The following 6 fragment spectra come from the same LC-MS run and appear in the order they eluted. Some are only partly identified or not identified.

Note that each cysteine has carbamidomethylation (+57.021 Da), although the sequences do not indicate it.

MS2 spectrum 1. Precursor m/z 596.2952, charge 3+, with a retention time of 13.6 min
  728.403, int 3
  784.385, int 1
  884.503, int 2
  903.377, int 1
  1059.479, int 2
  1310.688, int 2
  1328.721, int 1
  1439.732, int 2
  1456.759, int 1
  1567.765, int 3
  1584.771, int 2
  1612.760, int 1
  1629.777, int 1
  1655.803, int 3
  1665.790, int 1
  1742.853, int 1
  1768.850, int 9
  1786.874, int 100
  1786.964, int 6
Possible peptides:
1. NSEEARTDRPSQQLR	90%
Modified residues: none
Residues the ladder does not order: N1-E3, E4-D8, P10-L14
Peaks accounted for:
  728.403, int 3 y6
  784.385, int 1 ?
  884.503, int 2 y7
  903.377, int 1 b8
  1059.479, int 2 b9
  1310.688, int 2 y11-NH3
  1328.721, int 1 ?
  1439.732, int 2 y12-NH3
  1456.759, int 1 y12
  1567.765, int 3 ?
  1584.771, int 2 a14
  1612.760, int 1 b14
  1629.777, int 1 ?
  1655.803, int 3 y14-NH3
  1665.790, int 1 ?
  1742.853, int 1 ?
  1768.850, int 9 ?
  1786.874, int 100 p
  1786.964, int 6 ?

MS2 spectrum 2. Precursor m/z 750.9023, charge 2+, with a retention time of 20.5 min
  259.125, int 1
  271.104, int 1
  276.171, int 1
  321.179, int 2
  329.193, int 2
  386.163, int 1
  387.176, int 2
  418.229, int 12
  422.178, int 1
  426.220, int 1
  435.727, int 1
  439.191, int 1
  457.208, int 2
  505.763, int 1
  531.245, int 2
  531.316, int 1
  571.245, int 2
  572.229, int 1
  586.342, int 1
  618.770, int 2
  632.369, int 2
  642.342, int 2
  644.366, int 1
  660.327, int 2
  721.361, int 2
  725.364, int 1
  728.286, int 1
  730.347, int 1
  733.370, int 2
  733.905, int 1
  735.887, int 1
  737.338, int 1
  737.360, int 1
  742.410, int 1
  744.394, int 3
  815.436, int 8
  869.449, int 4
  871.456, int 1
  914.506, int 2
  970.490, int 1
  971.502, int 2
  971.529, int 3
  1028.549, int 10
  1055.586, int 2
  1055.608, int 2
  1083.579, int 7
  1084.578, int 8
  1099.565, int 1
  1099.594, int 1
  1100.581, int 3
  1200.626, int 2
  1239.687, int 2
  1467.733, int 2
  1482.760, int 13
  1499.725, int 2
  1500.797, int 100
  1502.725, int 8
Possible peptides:
1. QAIRVEGDTLPSSK	90%
Modified residues: none
Residues the ladder does not order: Q1-D8, S12-K14
Peaks accounted for:
  259.125, int 1 ?
  271.104, int 1 ?
  276.171, int 1 ?
  321.179, int 2 y3
  329.193, int 2 ?
  386.163, int 1 ?
  387.176, int 2 ?
  418.229, int 12 y4
  422.178, int 1 ?
  426.220, int 1 b8-H2O^2
  435.727, int 1 ?
  439.191, int 1 ?
  457.208, int 2 ?
  505.763, int 1 ?
  531.245, int 2 ?
  531.316, int 1 y5
  571.245, int 2 ?
  572.229, int 1 ?
  586.342, int 1 ?
  618.770, int 2 ?
  632.369, int 2 y6
  642.342, int 2 y12-H2O^2
  644.366, int 1 ?
  660.327, int 2 ?
  721.361, int 2 ?
  725.364, int 1 ?
  728.286, int 1 ?
  730.347, int 1 ?
  733.370, int 2 ?
  733.905, int 1 ?
  735.887, int 1 ?
  737.338, int 1 ?
  737.360, int 1 ?
  742.410, int 1 ?
  744.394, int 3 ?
  815.436, int 8 ?
  869.449, int 4 b8
  871.456, int 1 ?
  914.506, int 2 ?
  970.490, int 1 b9
  971.502, int 2 ?
  971.529, int 3 ?
  1028.549, int 10 ?
  1055.586, int 2 a10
  1055.608, int 2 ?
  1083.579, int 7 b10
  1084.578, int 8 b10 isotope
  1099.565, int 1 ?
  1099.594, int 1 ?
  1100.581, int 3 ?
  1200.626, int 2 ?
  1239.687, int 2 ?
  1467.733, int 2 ?
  1482.760, int 13 ?
  1499.725, int 2 ?
  1500.797, int 100 p
  1502.725, int 8 ?

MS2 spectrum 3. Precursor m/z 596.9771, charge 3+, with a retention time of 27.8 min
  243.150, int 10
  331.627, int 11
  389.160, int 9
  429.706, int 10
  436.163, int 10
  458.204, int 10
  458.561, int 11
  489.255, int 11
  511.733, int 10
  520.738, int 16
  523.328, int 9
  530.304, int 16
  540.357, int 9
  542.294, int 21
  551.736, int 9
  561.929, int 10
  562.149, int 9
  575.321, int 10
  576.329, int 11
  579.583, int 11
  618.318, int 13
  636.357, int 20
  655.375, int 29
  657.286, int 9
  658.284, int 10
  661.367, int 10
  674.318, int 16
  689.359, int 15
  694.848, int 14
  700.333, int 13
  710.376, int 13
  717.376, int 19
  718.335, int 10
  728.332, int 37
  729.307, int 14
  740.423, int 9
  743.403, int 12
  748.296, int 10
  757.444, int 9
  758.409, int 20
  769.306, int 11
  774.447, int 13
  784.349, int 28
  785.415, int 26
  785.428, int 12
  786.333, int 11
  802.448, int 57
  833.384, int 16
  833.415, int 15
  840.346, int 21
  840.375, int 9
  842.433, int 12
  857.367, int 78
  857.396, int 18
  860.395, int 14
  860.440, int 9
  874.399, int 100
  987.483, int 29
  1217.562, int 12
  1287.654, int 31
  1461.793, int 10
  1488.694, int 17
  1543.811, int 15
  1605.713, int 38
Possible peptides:
1. INKALDFIAERENQQ	90%
Modified residues: none
Residues the ladder does not order: I1-D6, A9-E10, E12-Q15
Peaks accounted for:
  243.150, int 10 ?
  331.627, int 11 ?
  389.160, int 9 ?
  429.706, int 10 ?
  436.163, int 10 ?
  458.204, int 10 ?
  458.561, int 11 ?
  489.255, int 11 ?
  511.733, int 10 ?
  520.738, int 16 ?
  523.328, int 9 b5-NH3
  530.304, int 16 ?
  540.357, int 9 ?
  542.294, int 21 ?
  551.736, int 9 ?
  561.929, int 10 ?
  562.149, int 9 ?
  575.321, int 10 ?
  576.329, int 11 ?
  579.583, int 11 ?
  618.318, int 13 ?
  636.357, int 20 b11^2
  655.375, int 29 b6
  657.286, int 9 ?
  658.284, int 10 ?
  661.367, int 10 ?
  674.318, int 16 y5
  689.359, int 15 ?
  694.848, int 14 ?
  700.333, int 13 ?
  710.376, int 13 ?
  717.376, int 19 ?
  718.335, int 10 ?
  728.332, int 37 ?
  729.307, int 14 ?
  740.423, int 9 ?
  743.403, int 12 ?
  748.296, int 10 ?
  757.444, int 9 ?
  758.409, int 20 ?
  769.306, int 11 ?
  774.447, int 13 a7
  784.349, int 28 ?
  785.415, int 26 b7-NH3
  785.428, int 12 ?
  786.333, int 11 y6-NH3
  802.448, int 57 b7
  833.384, int 16 ?
  833.415, int 15 ?
  840.346, int 21 ?
  840.375, int 9 ?
  842.433, int 12 ?
  857.367, int 78 y7-NH3
  857.396, int 18 ?
  860.395, int 14 ?
  860.440, int 9 ?
  874.399, int 100 y7
  987.483, int 29 y8
  1217.562, int 12 ?
  1287.654, int 31 ?
  1461.793, int 10 ?
  1488.694, int 17 ?
  1543.811, int 15 ?
  1605.713, int 38 ?

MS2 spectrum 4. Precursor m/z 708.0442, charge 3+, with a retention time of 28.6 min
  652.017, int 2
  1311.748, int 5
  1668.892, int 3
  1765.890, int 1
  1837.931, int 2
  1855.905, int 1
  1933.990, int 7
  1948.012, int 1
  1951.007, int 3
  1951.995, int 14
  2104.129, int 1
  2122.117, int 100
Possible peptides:
1. GIPADLEDRRVEITGPVER	60%
2. another sequence or form	40%
Peaks accounted for:
  652.017, int 2 ?
  1311.748, int 5 y11
  1668.892, int 3 y14
  1765.890, int 1 y15-H2O
  1837.931, int 2 y16-NH3
  1855.905, int 1 ?
  1933.990, int 7 y17-H2O
  1948.012, int 1 b18
  1951.007, int 3 ?
  1951.995, int 14 y17
  2104.129, int 1 ?
  2122.117, int 100 p

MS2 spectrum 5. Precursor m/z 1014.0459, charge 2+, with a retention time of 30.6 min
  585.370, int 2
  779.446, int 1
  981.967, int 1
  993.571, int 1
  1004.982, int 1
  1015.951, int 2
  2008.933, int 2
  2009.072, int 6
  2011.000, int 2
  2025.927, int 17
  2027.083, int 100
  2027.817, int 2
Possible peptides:
1. SKIFEDNSLTIGHTPLVR	60%
2. another sequence or form	40%
Peaks accounted for:
  585.370, int 2 y5
  779.446, int 1 y7
  981.967, int 1 ?
  993.571, int 1 y9
  1004.982, int 1 ?
  1015.951, int 2 ?
  2008.933, int 2 ?
  2009.072, int 6 ?
  2011.000, int 2 ?
  2025.927, int 17 ?
  2027.083, int 100 p
  2027.817, int 2 ?

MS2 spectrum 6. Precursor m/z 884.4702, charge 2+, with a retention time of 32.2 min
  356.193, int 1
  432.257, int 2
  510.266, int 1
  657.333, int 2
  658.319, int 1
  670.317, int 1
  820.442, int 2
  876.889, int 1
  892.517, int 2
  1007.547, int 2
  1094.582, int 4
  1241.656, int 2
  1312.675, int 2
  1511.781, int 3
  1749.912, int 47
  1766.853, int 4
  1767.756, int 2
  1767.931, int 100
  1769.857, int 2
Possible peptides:
1. QKQAAFSDTIFVVGTR	90%
Modified residues: none
Residues the ladder does not order: Q3-A4, T9-V12, V13-R16
Peaks accounted for:
  356.193, int 1 ?
  432.257, int 2 y4
  510.266, int 1 b5-NH3
  657.333, int 2 b6-NH3
  658.319, int 1 ?
  670.317, int 1 ?
  820.442, int 2 y15^2
  876.889, int 1 ?
  892.517, int 2 y8
  1007.547, int 2 y9
  1094.582, int 4 y10
  1241.656, int 2 y11
  1312.675, int 2 y12
  1511.781, int 3 y14
  1749.912, int 47 ?
  1766.853, int 4 ?
  1767.756, int 2 ?
  1767.931, int 100 p
  1769.857, int 2 ?

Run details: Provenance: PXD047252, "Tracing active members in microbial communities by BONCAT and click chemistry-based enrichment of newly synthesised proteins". Organisms in this study: Saccharomyces cerevisiae and Escherichia coli str. K-12 substr. W3110. The study develops a workflow to enrich newly synthesised proteins labelled by BONCAT (azidohomoalanine) using click chemistry and streptavidin affinity capture for metaproteomics. It was tested on a mixture of AHA-labelled E. coli shifted from glucose to lactose and unlabelled yeast. It was then applied to a laboratory biogas reactor community shifted from glucose to ethanol. Conditions of this sample: extract: newly synthesised protein eluate (amino acid-blocked streptavidin beads). Digestion protease: trypsin. Instrument of acquisition: Bruker Daltonics timsTOF series.